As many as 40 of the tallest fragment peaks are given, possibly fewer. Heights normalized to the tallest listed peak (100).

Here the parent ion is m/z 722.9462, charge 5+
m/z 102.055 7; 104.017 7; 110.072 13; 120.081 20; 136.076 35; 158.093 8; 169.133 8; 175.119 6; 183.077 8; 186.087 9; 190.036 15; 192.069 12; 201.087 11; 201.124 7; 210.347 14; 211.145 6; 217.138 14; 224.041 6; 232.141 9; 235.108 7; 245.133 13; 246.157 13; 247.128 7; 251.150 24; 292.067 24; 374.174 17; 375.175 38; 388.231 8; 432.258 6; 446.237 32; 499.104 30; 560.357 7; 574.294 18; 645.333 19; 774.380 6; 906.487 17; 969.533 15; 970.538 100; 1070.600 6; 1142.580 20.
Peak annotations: 175.119 y1, 246.157 y2, 446.237 y4, 574.294 y5, 645.333 y6, 774.380 y7, 1142.580 y11, 251.150 b2, 560.357 b5, 906.487 b8, 158.093 y1-NH3, 102.055 E immonium, 110.072 H immonium, 120.081 F immonium, 136.076 Y immonium
Peptide call: LHPLVC[+71.0371]TAYNADFDGDQMAVHVPLSAEAQAEAR (good, 90%)
Protein: DNA-directed RNA polymerase subunit beta' (rpoC, P37871); Protein positions: 438-470; Protein's organism: Bacillus subtilis

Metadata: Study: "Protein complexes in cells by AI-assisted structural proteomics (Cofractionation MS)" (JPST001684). Species sampled: Bacillus subtilis subsp. subtilis str. 168. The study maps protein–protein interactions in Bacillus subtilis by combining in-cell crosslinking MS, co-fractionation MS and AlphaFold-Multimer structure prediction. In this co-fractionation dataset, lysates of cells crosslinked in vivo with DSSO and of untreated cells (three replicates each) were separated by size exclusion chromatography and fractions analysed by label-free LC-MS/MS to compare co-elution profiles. The sample: strain: 168. The protease here was trypsin. The data come from Q Exactive.